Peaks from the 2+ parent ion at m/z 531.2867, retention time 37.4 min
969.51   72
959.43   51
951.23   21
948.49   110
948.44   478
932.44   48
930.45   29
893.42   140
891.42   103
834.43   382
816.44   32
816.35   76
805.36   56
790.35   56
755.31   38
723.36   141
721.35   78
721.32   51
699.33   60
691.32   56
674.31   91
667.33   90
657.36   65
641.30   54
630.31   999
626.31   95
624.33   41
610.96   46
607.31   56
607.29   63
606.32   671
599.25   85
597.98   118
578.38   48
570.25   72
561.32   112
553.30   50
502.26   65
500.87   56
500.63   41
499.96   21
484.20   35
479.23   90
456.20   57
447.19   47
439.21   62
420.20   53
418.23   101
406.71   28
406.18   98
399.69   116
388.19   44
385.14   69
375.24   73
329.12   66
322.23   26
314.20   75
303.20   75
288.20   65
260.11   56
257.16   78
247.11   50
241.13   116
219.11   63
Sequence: LNLDPAYQK
Estimated probability: 0.99
Calculated mass: 1060.5553 Da
Precursor mass error: +3.3 ppm
Share of listed intensity explained: 22%
Backbone bonds with an ion: 6 of 8
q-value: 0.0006
Protein match: RagB/SusD domain protein (Fjoh_3944, A5FCW3)
Observed mass: 1060.559 Da
Residues whose order the peaks leave open: Y7-K9
Assignments: 606.32 -> y(5); 721.35 -> y(6) +D; 834.43 -> y(7) +L; 948.49 -> y(8) +N; 553.30 -> b(5); 624.33 -> b(6) +A; 257.16 -> y(2)-H2O; 607.31 -> b(6)-NH3

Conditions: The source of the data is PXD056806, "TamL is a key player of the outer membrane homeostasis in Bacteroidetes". Material from Flavobacterium johnsoniae was analysed. Protein digestion was performed with trypsin. Analysis was carried out on timsTOF Pro.